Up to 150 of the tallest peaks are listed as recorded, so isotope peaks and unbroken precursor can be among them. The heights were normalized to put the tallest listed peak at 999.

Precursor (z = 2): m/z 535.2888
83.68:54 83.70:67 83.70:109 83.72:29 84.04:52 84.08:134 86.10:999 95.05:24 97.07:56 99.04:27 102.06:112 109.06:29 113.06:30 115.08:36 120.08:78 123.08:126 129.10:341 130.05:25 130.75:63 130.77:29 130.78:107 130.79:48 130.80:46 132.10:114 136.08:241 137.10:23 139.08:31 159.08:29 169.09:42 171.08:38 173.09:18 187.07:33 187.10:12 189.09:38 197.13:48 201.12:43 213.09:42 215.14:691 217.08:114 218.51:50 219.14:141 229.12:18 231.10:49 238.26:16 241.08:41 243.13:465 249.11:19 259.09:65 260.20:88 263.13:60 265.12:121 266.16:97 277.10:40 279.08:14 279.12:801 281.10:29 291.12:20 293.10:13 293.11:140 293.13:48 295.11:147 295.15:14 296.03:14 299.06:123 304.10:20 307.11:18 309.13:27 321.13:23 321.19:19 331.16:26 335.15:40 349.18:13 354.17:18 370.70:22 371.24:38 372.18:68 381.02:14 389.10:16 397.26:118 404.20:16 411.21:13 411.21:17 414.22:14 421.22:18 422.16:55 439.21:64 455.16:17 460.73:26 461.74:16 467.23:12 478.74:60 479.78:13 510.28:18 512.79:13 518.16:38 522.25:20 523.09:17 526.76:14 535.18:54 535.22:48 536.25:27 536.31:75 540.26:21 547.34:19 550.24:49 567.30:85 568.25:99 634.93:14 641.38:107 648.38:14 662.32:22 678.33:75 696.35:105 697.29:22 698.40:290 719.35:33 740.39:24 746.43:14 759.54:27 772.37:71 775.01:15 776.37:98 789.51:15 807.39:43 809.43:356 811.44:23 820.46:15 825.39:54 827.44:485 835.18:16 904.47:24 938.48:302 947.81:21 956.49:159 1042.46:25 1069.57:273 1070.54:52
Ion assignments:
ion	m/z
immonium E-H2O	84.04
immonium K-NH3	84.08
immonium L/I	86.10
immonium E	102.06
immonium F	120.08
y1	132.10
EG-CO internal	159.08
EG internal	187.07
a2	215.14
EE-CO internal	231.10
EE-H2O internal	241.08
b2	243.13
EE internal	259.09
y2	260.20
HK internal	266.16
y5++	321.19
b3-H2O	354.17
b3	372.18
y3	397.26
y7++	414.22
GPFH internal	439.21
b8-H2O++	460.73
y8++	478.74
PFHK internal	510.28
y5	641.38
y6	698.40
y7-H2O	809.43
y7	827.44
b8	938.48
y8	956.49
Peptide: LEEGPFHKI [0.99]
Theoretical neutral mass: 1068.5604 Da; Error: +2.5 ppm; Intensity explained: 47%; Backbone bonds with an ion: 7 of 8; Protein match: Schlafen family member 11 (SLFN11, Q7Z7L1); Location: 161-169; Observed mass: 1068.563 Da; Order not fixed by the main ion series: P5-F6

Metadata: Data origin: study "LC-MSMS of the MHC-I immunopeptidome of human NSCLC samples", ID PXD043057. This one is from Homo sapiens. Recorded for this sample: material: lung tumor tissue; clinical group: non-small cell lung carcinoma; extract: MHC class I immunoprecipitation (W6/32), eluted peptides. The spectra come from peptides that were not subjected to protease digestion. Note that the instrument was orbitrap.